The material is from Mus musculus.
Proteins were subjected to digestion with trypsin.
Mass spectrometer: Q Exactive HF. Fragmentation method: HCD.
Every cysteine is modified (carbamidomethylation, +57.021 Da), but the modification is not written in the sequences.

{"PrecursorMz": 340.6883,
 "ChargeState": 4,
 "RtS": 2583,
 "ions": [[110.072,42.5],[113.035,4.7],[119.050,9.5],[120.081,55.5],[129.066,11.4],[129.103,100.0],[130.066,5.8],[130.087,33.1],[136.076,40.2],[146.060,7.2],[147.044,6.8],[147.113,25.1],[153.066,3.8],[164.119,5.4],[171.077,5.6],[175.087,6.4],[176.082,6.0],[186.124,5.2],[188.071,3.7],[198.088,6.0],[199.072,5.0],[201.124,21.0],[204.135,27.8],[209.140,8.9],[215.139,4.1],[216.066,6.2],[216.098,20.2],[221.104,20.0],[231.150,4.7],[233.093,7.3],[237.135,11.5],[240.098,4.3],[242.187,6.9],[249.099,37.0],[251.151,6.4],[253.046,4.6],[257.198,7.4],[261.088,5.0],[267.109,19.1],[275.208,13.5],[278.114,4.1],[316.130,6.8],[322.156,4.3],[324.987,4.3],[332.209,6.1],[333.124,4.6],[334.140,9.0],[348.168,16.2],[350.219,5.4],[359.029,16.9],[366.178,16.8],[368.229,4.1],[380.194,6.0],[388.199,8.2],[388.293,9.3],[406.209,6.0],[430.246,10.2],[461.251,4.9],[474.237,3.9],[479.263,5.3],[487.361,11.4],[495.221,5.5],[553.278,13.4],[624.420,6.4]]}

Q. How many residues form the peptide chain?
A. 11 residues long.

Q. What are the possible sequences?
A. TNYDIEHVIKK (confident, 99%)

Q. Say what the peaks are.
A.
110.072,imm H
129.103,y1-H2O
130.087,y1-NH3
136.076,imm Y
147.113,y1
198.088,b2-H2O
199.072,b2-NH3
216.098,b2
257.198,y2-H2O
275.208,y2
348.168,internal EHV-H2O
350.219,internal HVI
366.178,internal EHV
368.229,y6-H2O++
380.194,internal IEH
388.293,y3
479.263,internal IEHV
487.361,y4
495.221,internal DIEH
624.420,y5

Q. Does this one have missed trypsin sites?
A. 1, located after K10.